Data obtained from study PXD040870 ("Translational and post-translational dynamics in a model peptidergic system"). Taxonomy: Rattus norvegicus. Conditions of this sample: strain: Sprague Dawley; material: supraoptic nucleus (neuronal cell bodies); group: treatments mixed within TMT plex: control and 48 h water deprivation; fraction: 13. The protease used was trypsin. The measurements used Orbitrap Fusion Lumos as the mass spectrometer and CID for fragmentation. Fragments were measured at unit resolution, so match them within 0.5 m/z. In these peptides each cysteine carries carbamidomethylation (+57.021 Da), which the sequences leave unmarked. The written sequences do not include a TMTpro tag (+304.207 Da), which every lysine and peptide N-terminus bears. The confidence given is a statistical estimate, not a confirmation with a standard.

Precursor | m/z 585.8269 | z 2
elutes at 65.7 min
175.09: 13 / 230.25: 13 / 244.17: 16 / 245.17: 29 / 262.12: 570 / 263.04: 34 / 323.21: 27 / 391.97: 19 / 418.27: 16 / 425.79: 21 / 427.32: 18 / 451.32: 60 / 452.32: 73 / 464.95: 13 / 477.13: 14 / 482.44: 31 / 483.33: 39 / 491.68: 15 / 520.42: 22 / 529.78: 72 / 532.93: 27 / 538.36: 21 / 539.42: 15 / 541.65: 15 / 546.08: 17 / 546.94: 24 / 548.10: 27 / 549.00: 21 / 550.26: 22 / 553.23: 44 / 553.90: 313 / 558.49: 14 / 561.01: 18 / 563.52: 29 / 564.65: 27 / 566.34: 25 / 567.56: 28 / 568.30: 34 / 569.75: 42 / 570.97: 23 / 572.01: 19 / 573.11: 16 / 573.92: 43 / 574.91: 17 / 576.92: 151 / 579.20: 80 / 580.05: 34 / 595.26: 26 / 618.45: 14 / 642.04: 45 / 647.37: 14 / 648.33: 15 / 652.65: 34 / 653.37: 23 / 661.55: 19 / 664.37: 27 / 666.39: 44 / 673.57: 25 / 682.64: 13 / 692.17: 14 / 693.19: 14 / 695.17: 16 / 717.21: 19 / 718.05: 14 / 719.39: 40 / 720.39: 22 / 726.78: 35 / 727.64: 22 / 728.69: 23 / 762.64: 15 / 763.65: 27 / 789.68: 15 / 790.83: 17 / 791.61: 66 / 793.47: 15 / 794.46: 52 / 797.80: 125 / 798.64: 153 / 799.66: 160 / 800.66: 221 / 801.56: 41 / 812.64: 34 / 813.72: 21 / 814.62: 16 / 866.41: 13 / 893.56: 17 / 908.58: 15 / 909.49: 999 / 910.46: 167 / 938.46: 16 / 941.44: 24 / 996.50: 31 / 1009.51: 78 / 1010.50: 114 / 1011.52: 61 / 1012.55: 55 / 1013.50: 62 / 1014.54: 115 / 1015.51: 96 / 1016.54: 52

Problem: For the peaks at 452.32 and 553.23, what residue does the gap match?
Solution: Gap: 100.91 | Match: threonine (T) | Residue mass: 101.05

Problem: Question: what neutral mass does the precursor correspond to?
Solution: It is 1169.639 Da, since (m/z − 1.00728) × 2 gives that value.

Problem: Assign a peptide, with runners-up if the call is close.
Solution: FTLQDSR - 95%

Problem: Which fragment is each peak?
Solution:
m/z 262.12: y2
m/z 452.32: b1
m/z 553.23: b2
m/z 576.92: parent-18^2
m/z 666.39: b3
m/z 719.39: y6
m/z 720.39: y6+i
m/z 794.46: b4
m/z 909.49: b5
m/z 910.46: b5+i
m/z 996.50: b6

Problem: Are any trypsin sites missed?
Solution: It has none.

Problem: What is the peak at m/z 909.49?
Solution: At m/z 909.49: b5, corresponding to the first 5 residues (FTLQD), charge 1+.

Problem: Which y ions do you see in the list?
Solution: y2 and y6.

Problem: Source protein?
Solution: Pleckstrin homology domain containing B2 (Plekhb2, A0A8I6AN59), residues 205 to 211; the same sequence is also encoded elsewhere (other genes: 1).